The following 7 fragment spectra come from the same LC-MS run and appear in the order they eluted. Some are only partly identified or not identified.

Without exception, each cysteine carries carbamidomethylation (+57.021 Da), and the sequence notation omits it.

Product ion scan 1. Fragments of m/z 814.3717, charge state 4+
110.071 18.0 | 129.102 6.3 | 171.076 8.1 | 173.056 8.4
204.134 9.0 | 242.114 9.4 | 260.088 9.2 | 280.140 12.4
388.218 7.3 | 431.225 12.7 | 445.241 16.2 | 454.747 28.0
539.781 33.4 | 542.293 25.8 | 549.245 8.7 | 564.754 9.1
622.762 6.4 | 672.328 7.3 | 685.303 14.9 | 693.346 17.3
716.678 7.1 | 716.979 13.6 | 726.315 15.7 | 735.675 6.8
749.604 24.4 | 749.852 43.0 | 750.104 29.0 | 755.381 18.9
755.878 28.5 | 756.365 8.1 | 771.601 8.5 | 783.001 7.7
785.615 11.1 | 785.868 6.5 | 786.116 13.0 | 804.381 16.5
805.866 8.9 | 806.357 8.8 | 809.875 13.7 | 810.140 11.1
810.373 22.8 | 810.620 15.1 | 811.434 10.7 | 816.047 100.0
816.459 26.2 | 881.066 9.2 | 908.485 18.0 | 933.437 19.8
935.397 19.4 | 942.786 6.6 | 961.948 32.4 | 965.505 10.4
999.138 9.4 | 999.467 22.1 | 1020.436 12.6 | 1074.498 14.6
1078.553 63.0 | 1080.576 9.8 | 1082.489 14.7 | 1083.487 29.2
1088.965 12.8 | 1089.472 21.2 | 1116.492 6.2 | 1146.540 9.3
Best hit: DGSP[+15.9949]GGKGDRGENGSP[+15.9949]GAP[+15.9949]GAP[+15.9949]GHP[+15.9949]GPP[+15.9949]GPVGPSGK [0.30]
Observed mass: 3253.458 Da
Explained peaks:
- immonium H, 110.071
- y1-18, 129.102
- b2, 173.056
- y2, 204.134
- internal-P[+15.9949]GA, 242.114
- b3, 260.088
- y4, 388.218
- y5, 445.241
- y10^2, 454.747
- y12^2, 539.781
- internal-P[+15.9949]GAP[+15.9949]GH, 549.245
- y15^2, 693.346
- b24^3, 726.315
- y33^4, 749.604
- y33^4 M+1, 749.852
- y33^4 M+2, 750.104
- b26^3, 783.001
- y35^4, 785.615
- y35^4 M+1, 785.868
- y35^4 M+2, 786.116
- prec-18^4, 809.875
- y9, 811.434
- y10, 908.485
- b21^2, 935.397
- y11, 965.505
- y33^3, 999.138
- y33^3 M+1, 999.467
- b23^2, 1020.436
- y12, 1078.553
- b24^2, 1088.965
- b24^2 M+1, 1089.472

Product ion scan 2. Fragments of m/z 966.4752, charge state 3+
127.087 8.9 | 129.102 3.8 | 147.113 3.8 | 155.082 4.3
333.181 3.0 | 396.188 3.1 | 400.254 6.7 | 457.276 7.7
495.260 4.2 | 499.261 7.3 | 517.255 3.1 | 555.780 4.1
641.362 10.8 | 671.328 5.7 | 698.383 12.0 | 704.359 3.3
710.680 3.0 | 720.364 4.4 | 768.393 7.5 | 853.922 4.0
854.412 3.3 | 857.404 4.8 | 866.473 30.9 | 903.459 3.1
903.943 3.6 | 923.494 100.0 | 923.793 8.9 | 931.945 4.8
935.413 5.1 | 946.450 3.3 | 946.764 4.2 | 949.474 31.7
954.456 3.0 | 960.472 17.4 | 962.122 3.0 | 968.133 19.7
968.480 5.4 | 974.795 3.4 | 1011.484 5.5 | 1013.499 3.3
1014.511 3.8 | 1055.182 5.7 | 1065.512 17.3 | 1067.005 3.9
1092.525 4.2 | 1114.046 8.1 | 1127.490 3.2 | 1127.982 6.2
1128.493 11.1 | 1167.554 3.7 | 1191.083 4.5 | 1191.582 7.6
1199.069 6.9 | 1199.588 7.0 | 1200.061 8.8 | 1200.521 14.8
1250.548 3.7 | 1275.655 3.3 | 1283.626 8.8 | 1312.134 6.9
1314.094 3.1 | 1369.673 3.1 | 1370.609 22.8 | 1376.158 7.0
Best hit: EGGKGPRGETGPAGRP[+15.9949]GEVGPP[+15.9949]GPP[+15.9949]GPAGEK [0.25] / EGGKGPRGETGPAGRP[+15.9949]GEVGPP[+15.9949]GPPGP[+15.9949]AGEK [0.10]
These differ only in where the modification sits.
Observed mass: 2896.404 Da
Explained peaks (top candidate):
- y1-18, 129.102
- y1, 147.113
- y3, 333.181
- y7, 671.328
- b15^2, 704.359
- y8, 768.393
- b18^2, 853.922
- b19^2, 903.459
- b20^2, 931.945
- prec-18^3, 960.472
- b23^2, 1065.512
- y12, 1092.525
- b24^2, 1114.046
- y13, 1191.582
- b26^2, 1199.069
- b30^2, 1376.158

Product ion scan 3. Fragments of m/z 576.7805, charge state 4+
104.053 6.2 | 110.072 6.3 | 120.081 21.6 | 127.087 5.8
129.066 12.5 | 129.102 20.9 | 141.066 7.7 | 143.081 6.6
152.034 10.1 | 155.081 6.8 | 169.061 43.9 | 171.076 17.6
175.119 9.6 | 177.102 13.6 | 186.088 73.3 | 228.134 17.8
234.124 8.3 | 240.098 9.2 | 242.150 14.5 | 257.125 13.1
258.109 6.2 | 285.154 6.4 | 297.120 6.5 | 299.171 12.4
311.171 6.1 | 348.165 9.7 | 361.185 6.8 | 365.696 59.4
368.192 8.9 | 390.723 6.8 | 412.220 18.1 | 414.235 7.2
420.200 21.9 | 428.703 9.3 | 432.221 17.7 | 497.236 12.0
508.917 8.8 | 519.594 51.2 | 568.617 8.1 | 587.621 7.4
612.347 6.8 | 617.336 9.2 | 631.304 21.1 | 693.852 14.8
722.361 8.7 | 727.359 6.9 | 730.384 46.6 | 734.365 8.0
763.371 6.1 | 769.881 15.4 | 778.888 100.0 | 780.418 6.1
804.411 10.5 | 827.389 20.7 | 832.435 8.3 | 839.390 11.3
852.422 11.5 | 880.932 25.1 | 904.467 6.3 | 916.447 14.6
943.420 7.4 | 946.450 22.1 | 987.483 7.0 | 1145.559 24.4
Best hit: GQAGVMGFP[+15.9949]GP[+15.9949]KGTAGEP[+15.9949]GKAGER [0.75]
Observed mass: 2303.093 Da
Explained peaks:
- immonium M, 104.053
- immonium F, 120.081
- internal-AG, 129.066
- internal-P[+15.9949]G-28, 143.081
- b2-17, 169.061
- internal-P[+15.9949]G, 171.076
- y1, 175.119
- b2, 186.088
- internal-AGV, 228.134
- b3-17, 240.098
- internal-P[+15.9949]K, 242.150
- b3, 257.125
- internal-AGE, 258.109
- b4-17, 297.120
- internal-GP[+15.9949]K, 299.171
- y3, 361.185
- y7^2, 365.696
- internal-P[+15.9949]GP[+15.9949]K, 412.220
- y4, 432.221
- y16^3, 519.594
- y17^3, 568.617
- y18^3, 587.621
- y6, 617.336
- y19^3, 631.304
- y14^2, 693.852
- y15^2, 722.361
- y7, 730.384
- y16-18^2, 769.881
- y16^2, 778.888
- y17^2, 852.422
- y18^2, 880.932
- y9, 916.447
- y19^2, 946.450
- y10, 987.483
- y12, 1145.559

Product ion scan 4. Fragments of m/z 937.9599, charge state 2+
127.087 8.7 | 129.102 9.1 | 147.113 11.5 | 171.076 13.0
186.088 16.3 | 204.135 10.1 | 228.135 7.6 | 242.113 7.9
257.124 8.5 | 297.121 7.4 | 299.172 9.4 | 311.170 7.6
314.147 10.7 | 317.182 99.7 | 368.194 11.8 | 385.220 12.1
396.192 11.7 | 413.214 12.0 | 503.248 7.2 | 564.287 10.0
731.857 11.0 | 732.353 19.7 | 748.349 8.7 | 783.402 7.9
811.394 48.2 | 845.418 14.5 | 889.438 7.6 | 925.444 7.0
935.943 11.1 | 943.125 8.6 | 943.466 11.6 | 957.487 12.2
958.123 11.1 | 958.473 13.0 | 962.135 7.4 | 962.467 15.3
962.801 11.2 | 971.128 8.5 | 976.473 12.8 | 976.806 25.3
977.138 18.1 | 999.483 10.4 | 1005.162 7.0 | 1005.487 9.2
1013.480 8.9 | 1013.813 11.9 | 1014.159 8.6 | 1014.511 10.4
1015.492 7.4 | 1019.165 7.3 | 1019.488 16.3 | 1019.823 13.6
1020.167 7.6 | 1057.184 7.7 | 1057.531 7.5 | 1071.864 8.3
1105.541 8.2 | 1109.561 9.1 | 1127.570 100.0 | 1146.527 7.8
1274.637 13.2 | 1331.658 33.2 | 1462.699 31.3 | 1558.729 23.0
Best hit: GQAGVMGFP[+15.9949]GPKGTAGEP[+15.9949]GK [0.75]
Observed mass: 1873.905 Da
Explained peaks:
- y1-18, 129.102
- y1, 147.113
- internal-P[+15.9949]G, 171.076
- b2, 186.088
- y2, 204.135
- internal-AGV, 228.135
- b3, 257.124
- b4-17, 297.121
- y3-18, 299.172
- b4, 314.147
- y3, 317.182
- a5, 385.220
- b5-17, 396.192
- b5, 413.214
- y5, 503.248
- y12^2, 564.287
- y15^2, 731.857
- y8, 732.353
- b8, 748.349
- y18^2, 845.418
- y11, 1014.511
- y12-18, 1109.561
- y12, 1127.570
- y13, 1274.637
- y14, 1331.658
- y15, 1462.699
- b17, 1558.729

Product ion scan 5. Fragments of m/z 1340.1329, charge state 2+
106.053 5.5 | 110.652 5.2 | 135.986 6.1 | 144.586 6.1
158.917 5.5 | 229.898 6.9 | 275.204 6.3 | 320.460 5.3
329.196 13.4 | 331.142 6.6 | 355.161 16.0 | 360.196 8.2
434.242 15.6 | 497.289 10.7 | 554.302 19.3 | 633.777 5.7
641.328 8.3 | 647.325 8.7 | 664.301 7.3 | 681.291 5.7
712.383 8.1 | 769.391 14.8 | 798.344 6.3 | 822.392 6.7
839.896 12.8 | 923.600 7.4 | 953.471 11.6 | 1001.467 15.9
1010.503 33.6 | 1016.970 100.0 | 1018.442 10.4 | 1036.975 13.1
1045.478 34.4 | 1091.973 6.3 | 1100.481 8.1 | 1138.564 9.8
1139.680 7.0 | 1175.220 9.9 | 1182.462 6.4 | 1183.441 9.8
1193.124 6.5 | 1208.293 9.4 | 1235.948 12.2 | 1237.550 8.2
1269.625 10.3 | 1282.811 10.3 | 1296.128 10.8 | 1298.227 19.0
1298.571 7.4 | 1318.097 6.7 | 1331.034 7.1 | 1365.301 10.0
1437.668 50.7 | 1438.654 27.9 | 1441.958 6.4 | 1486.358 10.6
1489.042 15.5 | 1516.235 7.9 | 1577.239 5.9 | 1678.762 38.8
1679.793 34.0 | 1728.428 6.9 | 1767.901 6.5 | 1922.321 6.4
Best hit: GFSGLQGPP[+15.9949]GSPGSP[+15.9949]GEQGPSGASGPAGPR [0.35]
Observed mass: 2678.251 Da
Explained peaks:
- y3, 329.196
- b4-18, 331.142
- internal-PP[+15.9949]GS, 355.161
- y5, 497.289
- y6, 554.302
- y7, 641.328
- b7, 647.325
- y8, 712.383
- y9, 769.391
- y19^2, 839.896
- y11, 953.471
- b11, 1001.467
- y12, 1010.503
- y23^2, 1016.970
- y24-17^2, 1036.975
- y24^2, 1045.478
- y13, 1138.564
- y16, 1437.668
- y19, 1678.762

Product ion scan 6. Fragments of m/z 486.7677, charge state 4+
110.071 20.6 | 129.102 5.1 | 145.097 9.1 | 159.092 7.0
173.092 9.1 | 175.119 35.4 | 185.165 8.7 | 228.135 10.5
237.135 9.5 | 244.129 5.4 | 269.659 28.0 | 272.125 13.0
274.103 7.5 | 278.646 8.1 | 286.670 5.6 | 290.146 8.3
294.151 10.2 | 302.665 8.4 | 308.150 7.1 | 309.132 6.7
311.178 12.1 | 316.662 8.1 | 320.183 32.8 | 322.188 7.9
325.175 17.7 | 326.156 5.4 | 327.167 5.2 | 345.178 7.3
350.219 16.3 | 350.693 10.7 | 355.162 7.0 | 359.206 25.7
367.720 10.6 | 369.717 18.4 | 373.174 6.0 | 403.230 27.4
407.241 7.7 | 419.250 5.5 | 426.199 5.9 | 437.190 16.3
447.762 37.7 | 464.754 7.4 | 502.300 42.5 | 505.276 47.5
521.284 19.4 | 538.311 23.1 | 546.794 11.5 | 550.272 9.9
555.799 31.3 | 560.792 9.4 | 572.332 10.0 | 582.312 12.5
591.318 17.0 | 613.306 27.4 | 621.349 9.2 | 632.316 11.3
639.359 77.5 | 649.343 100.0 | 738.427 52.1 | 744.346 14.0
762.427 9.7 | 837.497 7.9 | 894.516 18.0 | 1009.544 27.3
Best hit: VIHGNQIATN[+0.9840]GVVHVIDR at M+1 [0.90]
Intensity explained: 75% | Cleavages seen: 15 of 17 | Source protein: Periostin (Postn, Q62009) | Taxon: Mus musculus | Observed mass: 1943.042 Da (M+1 peak)
Explained peaks:
- immonium H, 110.071
- internal-AT-28, 145.097
- internal-AT, 173.092
- y1, 175.119
- a2, 185.165
- internal-VH, 237.135
- internal-N[+0.9840]GV, 272.125
- internal-TN[+0.9840]G, 274.103
- y2, 290.146
- internal-HGN, 309.132
- y5-18^2, 311.178
- b6-17^2, 316.662
- y5^2, 320.183
- b6^2, 325.175
- b3, 350.219
- y6^2, 369.717
- internal-TN[+0.9840]GV, 373.174
- y3, 403.230
- b4, 407.241
- y7^2, 419.250
- internal-HGNQ, 437.190
- y8^2, 447.762
- y4, 502.300
- y9^2, 505.276
- b5, 521.284
- y10-18^2, 546.794
- y10^2, 555.799
- y11-18^2, 582.312
- y11^2, 591.318
- y5-18, 621.349
- b6-17, 632.316
- y5, 639.359
- b6, 649.343
- y6, 738.427
- b7, 762.427
- y7, 837.497
- y8, 894.516
- y9, 1009.544

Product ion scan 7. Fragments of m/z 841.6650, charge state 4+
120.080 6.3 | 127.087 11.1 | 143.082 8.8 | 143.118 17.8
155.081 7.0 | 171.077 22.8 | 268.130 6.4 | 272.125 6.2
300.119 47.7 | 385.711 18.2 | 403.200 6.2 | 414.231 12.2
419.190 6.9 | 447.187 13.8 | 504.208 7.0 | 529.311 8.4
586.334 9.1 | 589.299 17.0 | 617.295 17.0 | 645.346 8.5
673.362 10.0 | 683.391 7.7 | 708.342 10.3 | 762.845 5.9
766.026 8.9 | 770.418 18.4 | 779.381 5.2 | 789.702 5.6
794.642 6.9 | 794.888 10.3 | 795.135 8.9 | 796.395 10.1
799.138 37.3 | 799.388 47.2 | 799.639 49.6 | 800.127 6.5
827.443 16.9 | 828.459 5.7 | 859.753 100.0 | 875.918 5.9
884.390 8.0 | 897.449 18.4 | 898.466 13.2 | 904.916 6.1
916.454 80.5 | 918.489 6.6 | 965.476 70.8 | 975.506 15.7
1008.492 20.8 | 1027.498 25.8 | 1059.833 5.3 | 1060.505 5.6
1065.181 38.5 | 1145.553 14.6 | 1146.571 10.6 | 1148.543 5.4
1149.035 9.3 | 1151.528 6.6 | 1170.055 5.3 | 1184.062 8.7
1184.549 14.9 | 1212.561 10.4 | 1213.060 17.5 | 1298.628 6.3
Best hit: GLP[+15.9949]GEFGLP[+15.9949]GP[+15.9949]AGPRGERGTP[+15.9949]GESGAAGPSGPIGSR [0.20] / GLP[+15.9949]GEFGLP[+15.9949]GPAGP[+15.9949]RGERGTP[+15.9949]GESGAAGPSGPIGSR [0.20]
These differ only in where the modification sits.
Observed mass: 3362.631 Da
Explained peaks (top candidate):
- immonium F, 120.080
- internal-GP-28, 127.087
- internal-AA, 143.082
- a2, 143.118
- internal-GP, 155.081
- internal-P[+15.9949]G, 171.077
- internal-GTP[+15.9949], 272.125
- internal-P[+15.9949]GE, 300.119
- y8^2, 385.711
- internal-P[+15.9949]GEF, 447.187
- internal-P[+15.9949]GEFG, 504.208
- y5, 529.311
- y6, 586.334
- a6, 589.299
- b6, 617.295
- y7, 673.362
- y8, 770.418
- y34^4, 799.138
- y34^4 M+1, 799.388
- y34^4 M+2, 799.639
- y9, 827.443
- y28^3, 859.753
- b18^2, 897.449
- y10, 898.466
- y30^3, 916.454
- y31^3, 965.476
- y32^3, 1008.492
- y33^3, 1027.498
- y34^3, 1065.181

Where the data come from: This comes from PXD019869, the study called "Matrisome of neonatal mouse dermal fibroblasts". Sample source (organism): Mus musculus. The sample: material: extracellular matrix deposited by neonatal dermal fibroblasts; genotype: wild type; extract: decellularized matrix, urea solubilized, deglycosylated, Lys-C/trypsin digest. The peptides come from proteins digested with trypsin. Run on LTQ Orbitrap Velos.